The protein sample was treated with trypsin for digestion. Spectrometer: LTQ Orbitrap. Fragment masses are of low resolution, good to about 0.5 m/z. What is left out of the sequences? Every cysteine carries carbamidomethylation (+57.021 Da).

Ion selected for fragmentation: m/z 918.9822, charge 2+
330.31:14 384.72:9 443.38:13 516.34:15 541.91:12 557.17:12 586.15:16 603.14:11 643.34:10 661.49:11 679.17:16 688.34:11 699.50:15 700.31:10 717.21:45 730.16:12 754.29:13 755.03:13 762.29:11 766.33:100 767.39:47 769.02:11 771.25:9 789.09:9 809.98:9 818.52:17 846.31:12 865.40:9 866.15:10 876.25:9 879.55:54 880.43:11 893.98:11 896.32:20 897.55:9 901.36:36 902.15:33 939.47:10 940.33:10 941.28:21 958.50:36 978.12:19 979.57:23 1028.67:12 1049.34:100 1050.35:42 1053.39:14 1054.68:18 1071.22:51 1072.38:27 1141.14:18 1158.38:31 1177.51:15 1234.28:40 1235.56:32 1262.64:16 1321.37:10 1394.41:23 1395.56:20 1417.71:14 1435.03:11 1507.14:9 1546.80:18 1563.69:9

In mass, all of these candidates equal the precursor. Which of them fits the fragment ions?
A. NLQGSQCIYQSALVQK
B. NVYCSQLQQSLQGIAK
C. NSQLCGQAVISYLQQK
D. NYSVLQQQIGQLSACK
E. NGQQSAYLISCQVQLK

C - NSQLCGQAVISYLQQK.

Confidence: 99%
Identified fragments:
1049.34  y9
766.33  y6
879.55  y7
1071.22  b10
767.39  y6 iso1
1050.35  y9 iso1
1234.28  y11
1158.38  b11
1072.38  b10 iso1
1394.41  y12
941.28  b9-NH3
1395.56  y12 iso1
978.12  y8
818.52  y14²⁺
586.15  b5-NH3
679.17  y5
1177.51  y10
1053.39  b10-H2O
754.29  y13²⁺
603.14  b5
880.43  y7 iso1
1321.37  b12
771.25  b7-NH3